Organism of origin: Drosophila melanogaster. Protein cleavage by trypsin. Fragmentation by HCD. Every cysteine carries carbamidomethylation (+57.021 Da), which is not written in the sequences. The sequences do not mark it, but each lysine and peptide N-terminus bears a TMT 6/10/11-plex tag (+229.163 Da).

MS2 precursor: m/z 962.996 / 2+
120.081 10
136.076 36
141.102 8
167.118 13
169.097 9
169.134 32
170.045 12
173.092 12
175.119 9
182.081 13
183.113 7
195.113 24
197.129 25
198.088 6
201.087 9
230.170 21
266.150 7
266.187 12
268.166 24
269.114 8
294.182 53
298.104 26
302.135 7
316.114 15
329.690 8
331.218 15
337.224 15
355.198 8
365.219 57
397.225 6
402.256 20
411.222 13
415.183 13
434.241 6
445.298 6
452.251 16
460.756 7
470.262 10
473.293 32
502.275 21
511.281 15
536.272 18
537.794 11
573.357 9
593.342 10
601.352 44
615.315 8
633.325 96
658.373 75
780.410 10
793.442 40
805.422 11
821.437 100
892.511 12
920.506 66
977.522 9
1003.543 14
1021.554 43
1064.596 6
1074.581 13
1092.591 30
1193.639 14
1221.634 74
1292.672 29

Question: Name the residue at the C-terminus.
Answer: Tyrosine, i.e. Y.

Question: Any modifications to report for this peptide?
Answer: No, none to report.

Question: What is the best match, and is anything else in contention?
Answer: TAAQGYVTAEAPPVASY
Certainty: near certain, 99%
Close rivals: none

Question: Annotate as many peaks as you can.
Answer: 821.437: b6; 633.325: y6; 658.373: b5; 1221.634: b10; 920.506: b7; 365.219: internal APPV; 294.182: internal PPV; 601.352: b4; 1021.554: b8; 793.442: a6; 136.076: Y immonium; 169.134: internal PV-28; 473.293: b3; 1092.591: b9; 1292.672: b11; 197.129: internal PV; 268.166: internal PVA; 195.113: internal PP; 230.170: intact tag; 402.256: b2; 536.272: y5; 452.251: internal PPVAS; 331.218: b1; 1003.543: b8-18; 1193.639: a10; 167.118: internal PP-28; 1074.581: b9-18; 182.081: y1; 892.511: a7; 173.092: internal TA; 169.097: internal AP; 573.357: a4; 201.087: internal AE; 355.198: internal PVAS; 269.114: y2; 615.315: y6-18; 141.102: internal AP-28; 302.135: internal TAE; 266.150: internal APP; 445.298: a3; 1064.596: a9

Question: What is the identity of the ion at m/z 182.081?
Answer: m/z 182.081: y1, the last residue (Y), charge 1+.

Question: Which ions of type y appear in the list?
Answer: y1, y2, y5 and y6.

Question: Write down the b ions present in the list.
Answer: b1, b2, b3, b4, b5, b6, b7, b8, b9, b10 and b11.